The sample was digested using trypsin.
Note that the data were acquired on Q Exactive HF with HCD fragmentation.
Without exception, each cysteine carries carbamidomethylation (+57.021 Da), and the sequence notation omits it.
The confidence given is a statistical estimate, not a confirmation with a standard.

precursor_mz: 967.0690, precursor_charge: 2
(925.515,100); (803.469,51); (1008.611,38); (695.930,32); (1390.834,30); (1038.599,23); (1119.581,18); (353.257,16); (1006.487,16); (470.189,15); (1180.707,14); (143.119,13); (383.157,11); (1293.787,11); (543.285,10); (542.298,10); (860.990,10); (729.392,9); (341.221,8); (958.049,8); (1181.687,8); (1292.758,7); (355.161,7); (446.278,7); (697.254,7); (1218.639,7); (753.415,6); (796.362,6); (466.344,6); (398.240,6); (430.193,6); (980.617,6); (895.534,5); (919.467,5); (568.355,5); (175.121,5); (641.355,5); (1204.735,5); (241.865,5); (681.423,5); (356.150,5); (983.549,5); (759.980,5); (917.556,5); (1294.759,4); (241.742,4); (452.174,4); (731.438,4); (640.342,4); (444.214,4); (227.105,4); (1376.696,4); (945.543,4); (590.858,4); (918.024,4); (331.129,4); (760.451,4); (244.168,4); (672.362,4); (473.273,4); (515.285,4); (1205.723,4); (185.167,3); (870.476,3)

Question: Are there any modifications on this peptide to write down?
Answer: Reportable modification: yes; methylation on K9.

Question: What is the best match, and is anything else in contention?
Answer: VLDSGAPIK[Methyl]IPVGPETLGR
Match confidence: fairly confident

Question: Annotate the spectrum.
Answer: y9 at 925.515, y16(2+) at 803.469, b10 at 1008.611, y13(2+) at 695.930, y13 at 1390.834, y10 at 1038.599, int(PIK[Methyl]) at 353.257, y11 at 1180.707, y12 at 1293.787, b6 at 543.285, y17(2+) at 860.990, y7 at 729.392, precursor-18(2+) at 958.049, y4 at 446.278, b8 at 753.415, int(PIK[Methyl]I) at 466.344, a10 at 980.617, b9 at 895.534, y1 at 175.121, b12 at 1204.735, y14(2+) at 731.438, b7 at 640.342, int(PE) at 227.105, y11(2+) at 590.858, int(DSGA) at 331.129, y6 at 672.362, a6 at 515.285, a2 at 185.167

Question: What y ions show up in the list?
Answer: y1, y4, y6, y7, y9, y10, y11, y12, y13, y14, y16 and y17.

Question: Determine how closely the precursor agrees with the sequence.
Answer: The error is +9.8 ppm relative to the theoretical m/z of 967.0595.

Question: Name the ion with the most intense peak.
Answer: Ion: y9. m/z: 925.515. Corresponds to the last 9 residues (PVGPETLGR), charge 1+.